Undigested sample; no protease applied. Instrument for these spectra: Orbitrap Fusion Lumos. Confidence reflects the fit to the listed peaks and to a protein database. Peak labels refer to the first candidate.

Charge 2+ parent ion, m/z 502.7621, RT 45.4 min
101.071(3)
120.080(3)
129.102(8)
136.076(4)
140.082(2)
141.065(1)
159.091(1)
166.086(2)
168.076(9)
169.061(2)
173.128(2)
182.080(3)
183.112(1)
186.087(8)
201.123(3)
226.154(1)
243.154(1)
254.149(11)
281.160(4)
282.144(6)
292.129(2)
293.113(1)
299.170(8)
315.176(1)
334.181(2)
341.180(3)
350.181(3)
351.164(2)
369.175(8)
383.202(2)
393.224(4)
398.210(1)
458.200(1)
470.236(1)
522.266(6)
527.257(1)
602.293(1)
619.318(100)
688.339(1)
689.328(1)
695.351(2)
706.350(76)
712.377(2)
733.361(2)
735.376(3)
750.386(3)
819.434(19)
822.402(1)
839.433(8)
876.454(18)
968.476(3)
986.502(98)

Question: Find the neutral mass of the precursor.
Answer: First m/z − 1.00728, then × 2: 1003.510 Da.

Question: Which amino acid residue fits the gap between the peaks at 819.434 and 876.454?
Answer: Observed difference: 57.020. Matching residue: glycine (G). Residue mass: 57.021.

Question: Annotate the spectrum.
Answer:
* 166.086 = y1
* 393.224 = y3
* 522.266 = y4
* 619.318 = y5
* 706.350 = y6
* 819.434 = y7
* 876.454 = y8
* 186.087 = b2
* 299.170 = b3
* 839.433 = b8
* 602.293 = y5-NH3
* 688.339 = y6-H2O
* 689.328 = y6-NH3
* 168.076 = b2-H2O
* 169.061 = b2-NH3
* 281.160 = b3-H2O
* 282.144 = b3-NH3
* 369.175 = b4-NH3
* 750.386 = b7-H2O
* 822.402 = b8-NH3
* 101.071 = a1
* 173.128 = internal IS-CO
* 183.112 = internal IS-H2O
* 201.123 = internal IS
* 383.202 = internal PER
* 470.236 = internal SPER
* 120.080 = imm F

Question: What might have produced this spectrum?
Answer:
* QGISPERAF - confident

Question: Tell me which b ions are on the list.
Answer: b2, b3 and b8.

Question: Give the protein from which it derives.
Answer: Dolichyl-diphosphooligosaccharide--protein glycosyltransferase subunit DAD1 (DAD1, P61803, Homo sapiens), residues 86 to 94.